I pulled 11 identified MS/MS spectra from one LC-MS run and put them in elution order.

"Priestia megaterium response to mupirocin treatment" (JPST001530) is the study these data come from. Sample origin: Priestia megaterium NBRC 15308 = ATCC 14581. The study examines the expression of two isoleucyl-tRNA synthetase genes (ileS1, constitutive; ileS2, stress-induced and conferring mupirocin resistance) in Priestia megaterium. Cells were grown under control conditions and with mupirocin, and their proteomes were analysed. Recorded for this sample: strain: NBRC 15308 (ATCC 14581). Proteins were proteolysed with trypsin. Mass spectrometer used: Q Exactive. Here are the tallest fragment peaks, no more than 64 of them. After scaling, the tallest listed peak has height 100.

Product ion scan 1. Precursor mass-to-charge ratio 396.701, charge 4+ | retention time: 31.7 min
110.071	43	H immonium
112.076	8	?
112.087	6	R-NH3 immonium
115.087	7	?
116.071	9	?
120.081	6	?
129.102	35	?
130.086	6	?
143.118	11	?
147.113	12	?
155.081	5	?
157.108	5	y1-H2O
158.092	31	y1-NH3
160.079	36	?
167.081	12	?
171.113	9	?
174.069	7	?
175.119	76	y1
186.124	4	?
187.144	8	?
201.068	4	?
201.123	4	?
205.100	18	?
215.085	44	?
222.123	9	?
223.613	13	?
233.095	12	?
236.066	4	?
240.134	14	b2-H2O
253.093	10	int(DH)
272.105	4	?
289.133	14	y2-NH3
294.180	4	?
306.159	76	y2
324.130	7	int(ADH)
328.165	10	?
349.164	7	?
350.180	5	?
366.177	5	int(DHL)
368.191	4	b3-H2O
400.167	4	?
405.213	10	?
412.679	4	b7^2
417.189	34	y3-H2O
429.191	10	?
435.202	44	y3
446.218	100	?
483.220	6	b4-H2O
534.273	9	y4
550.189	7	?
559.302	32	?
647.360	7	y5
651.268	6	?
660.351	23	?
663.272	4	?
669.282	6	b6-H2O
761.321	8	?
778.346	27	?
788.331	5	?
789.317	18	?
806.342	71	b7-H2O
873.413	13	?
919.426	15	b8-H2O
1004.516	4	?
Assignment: EKQDADHLIVEMR, very high, 99%

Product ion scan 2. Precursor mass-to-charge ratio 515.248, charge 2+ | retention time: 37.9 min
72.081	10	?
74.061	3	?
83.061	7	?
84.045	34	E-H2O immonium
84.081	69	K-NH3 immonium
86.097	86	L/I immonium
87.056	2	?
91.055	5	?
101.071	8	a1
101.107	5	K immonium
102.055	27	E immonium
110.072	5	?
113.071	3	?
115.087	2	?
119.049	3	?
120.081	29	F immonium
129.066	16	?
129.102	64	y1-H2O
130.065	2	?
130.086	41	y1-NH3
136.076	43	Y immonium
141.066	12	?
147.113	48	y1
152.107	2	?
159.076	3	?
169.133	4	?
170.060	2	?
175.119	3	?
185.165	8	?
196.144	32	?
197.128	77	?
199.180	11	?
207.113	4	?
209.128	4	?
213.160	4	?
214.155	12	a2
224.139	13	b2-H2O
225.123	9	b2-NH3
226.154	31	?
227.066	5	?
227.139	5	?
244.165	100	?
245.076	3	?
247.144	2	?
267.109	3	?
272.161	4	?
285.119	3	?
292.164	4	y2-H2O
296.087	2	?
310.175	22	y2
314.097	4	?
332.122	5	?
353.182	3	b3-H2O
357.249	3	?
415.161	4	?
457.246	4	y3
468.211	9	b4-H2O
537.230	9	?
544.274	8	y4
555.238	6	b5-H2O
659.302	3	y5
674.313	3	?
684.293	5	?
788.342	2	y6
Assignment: QLEDSFYK, very high, 99%

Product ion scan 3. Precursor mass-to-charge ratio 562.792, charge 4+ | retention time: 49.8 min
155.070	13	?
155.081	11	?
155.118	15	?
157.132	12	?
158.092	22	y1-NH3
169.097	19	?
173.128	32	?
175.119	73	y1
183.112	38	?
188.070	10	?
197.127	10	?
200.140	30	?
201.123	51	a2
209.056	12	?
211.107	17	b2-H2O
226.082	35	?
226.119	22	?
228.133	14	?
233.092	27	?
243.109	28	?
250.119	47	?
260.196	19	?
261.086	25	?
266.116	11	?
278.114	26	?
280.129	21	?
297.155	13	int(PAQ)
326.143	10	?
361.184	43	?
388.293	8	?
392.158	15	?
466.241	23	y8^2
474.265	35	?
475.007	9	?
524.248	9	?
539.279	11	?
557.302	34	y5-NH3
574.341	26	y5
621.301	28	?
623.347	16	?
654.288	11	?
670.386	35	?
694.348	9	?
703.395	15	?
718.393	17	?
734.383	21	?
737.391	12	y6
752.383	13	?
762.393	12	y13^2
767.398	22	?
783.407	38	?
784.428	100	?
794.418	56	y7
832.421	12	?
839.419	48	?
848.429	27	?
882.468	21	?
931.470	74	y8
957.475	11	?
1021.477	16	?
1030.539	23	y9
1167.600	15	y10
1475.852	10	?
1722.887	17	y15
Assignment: EVSIPAQDQIHVHGYAIQSR, high, 90%

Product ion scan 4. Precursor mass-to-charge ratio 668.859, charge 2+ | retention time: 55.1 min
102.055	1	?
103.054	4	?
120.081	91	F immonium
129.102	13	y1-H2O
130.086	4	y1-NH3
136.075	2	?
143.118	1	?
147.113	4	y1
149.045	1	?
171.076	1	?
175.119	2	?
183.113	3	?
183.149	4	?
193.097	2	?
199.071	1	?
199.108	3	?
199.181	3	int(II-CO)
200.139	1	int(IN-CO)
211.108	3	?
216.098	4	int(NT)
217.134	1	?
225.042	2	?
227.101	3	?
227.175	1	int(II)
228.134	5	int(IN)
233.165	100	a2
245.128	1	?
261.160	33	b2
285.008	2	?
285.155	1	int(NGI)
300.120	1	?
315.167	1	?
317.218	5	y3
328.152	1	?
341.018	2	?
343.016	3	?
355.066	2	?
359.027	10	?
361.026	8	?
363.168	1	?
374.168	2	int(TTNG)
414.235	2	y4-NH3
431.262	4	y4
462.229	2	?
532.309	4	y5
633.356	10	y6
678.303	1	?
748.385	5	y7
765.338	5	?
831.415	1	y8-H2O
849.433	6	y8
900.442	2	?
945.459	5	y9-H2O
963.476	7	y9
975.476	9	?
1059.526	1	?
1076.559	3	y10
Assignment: FIINTDTTNGIK, very high, 99%
Another precursor seems to contribute: FPETSGLGIKPISSEGTER, 3+, precursor 669.01. Ions: 175.119 [y1], 245.128 [b2], 462.229 [y4], 678.303 [y6], 765.338 [y7], 975.476 [y9]

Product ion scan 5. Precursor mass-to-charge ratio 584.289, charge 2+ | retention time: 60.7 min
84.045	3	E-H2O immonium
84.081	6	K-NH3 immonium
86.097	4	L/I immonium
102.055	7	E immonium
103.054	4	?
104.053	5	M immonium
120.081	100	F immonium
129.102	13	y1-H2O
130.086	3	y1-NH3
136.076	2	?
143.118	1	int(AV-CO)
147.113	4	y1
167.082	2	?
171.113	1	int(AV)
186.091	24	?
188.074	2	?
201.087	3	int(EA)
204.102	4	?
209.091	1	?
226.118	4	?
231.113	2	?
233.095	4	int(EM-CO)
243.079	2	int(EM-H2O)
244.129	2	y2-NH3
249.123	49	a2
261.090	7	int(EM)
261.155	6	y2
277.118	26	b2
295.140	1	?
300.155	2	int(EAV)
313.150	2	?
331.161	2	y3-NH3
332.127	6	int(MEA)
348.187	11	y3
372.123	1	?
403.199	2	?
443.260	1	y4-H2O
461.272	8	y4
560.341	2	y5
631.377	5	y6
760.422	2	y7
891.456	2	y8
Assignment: FEMEAVLSNK, very high, 99%

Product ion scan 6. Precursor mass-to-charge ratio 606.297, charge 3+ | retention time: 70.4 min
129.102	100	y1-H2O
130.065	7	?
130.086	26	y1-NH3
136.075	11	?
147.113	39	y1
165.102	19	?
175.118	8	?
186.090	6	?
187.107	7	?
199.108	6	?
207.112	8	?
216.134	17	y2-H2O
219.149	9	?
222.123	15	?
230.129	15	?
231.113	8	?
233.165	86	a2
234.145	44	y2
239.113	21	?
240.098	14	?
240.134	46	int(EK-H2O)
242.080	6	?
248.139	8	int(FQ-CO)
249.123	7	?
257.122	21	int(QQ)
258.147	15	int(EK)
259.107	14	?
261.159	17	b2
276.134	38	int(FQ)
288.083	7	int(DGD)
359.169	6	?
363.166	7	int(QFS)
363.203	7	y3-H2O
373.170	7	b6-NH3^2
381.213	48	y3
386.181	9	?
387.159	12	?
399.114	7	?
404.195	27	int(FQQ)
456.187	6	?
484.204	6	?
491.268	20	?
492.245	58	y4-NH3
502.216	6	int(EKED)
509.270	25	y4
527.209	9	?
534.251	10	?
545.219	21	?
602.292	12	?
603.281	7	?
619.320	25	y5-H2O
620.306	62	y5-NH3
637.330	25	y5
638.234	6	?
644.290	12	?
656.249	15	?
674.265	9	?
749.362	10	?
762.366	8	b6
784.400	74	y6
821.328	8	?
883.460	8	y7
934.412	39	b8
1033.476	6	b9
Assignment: LFEKEDGDVFQQFSK, very high, 99%

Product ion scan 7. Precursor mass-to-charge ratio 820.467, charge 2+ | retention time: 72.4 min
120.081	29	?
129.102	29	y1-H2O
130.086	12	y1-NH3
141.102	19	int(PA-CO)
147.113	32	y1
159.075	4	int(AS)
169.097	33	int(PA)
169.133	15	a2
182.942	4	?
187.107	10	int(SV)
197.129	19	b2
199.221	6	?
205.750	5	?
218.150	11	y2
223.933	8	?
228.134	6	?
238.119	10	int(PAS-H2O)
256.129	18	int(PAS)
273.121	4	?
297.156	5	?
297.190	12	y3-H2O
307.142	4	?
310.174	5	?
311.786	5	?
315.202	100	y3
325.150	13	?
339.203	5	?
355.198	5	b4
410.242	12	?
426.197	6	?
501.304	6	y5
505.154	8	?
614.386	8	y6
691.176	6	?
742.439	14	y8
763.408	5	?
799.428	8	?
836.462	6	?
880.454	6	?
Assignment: VPASSTLEIGAISVPAK, very high, 99%

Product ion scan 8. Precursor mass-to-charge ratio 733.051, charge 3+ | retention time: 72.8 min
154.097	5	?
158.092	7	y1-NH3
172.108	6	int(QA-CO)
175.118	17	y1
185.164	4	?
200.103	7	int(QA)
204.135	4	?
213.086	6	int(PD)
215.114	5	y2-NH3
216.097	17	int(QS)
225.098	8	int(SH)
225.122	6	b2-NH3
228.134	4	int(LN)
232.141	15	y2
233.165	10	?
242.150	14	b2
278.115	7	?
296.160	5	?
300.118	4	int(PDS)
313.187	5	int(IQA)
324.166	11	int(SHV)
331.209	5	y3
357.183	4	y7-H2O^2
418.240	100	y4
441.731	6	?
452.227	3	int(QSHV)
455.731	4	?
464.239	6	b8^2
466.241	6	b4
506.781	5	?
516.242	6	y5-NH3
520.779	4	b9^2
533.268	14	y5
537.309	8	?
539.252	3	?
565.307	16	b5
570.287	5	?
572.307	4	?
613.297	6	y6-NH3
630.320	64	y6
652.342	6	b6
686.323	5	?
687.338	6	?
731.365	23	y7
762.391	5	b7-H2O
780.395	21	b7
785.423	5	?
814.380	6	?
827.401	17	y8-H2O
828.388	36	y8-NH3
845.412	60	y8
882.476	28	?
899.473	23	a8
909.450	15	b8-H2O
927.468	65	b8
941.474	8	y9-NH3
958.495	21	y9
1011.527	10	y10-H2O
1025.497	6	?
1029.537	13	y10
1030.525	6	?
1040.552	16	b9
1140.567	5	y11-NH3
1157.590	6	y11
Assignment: IQSHVSQFIQALNTPDSVGR, very high, 99%

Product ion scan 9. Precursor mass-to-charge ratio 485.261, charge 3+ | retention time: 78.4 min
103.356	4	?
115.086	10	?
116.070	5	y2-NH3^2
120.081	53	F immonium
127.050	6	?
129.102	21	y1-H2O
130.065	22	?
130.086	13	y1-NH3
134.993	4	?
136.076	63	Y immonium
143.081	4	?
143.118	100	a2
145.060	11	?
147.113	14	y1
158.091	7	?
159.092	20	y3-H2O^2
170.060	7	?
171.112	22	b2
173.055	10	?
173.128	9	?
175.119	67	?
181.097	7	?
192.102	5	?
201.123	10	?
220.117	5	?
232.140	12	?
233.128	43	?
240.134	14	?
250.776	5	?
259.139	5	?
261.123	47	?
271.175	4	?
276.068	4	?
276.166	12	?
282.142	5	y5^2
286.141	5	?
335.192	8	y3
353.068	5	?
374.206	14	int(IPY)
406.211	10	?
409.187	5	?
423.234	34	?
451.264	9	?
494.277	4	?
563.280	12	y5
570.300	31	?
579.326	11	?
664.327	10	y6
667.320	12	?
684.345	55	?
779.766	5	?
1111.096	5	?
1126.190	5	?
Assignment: GIPYLFVTNNSTK, high, 90%

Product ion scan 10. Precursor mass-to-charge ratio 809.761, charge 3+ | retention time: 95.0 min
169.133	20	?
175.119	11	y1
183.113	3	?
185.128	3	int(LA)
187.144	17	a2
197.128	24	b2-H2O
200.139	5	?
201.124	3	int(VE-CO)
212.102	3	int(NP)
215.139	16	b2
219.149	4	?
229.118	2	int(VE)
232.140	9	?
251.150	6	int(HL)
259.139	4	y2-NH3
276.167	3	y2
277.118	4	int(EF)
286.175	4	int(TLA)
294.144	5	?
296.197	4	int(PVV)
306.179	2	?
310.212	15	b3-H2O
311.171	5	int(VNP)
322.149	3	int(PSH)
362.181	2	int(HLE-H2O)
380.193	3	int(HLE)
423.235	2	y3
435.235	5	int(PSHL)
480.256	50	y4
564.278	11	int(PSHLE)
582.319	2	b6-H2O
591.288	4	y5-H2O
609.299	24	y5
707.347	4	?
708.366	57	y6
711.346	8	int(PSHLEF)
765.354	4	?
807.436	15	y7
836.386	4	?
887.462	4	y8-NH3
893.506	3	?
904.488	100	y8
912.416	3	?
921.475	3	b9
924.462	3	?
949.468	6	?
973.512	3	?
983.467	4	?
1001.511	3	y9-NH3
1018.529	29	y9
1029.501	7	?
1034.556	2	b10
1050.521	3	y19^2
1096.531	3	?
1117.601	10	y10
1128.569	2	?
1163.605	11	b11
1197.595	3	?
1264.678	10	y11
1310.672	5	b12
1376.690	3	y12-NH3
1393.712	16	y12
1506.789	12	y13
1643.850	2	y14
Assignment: LTLASNPSHLEFVNPVVEGFTR, very high, 99%

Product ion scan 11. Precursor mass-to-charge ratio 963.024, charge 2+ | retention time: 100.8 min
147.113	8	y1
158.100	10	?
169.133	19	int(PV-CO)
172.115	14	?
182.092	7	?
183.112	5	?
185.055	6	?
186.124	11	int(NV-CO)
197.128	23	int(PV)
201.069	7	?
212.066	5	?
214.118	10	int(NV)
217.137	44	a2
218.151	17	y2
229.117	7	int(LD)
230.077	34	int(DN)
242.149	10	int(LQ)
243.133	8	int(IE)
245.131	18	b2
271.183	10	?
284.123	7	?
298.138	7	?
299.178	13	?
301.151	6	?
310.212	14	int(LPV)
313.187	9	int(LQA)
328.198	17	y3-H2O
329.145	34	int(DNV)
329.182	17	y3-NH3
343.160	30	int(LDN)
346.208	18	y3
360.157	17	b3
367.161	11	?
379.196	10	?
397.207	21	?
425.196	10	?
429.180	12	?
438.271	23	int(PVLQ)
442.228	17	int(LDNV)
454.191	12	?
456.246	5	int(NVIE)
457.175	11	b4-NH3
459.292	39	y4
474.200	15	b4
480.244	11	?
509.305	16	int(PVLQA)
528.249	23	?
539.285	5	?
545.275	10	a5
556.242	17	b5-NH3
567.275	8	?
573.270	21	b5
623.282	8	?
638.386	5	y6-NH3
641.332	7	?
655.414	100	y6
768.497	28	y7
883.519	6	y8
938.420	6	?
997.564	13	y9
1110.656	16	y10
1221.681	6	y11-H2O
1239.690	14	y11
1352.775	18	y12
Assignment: MLDNVIELNDLPVLQAK, very high, 99%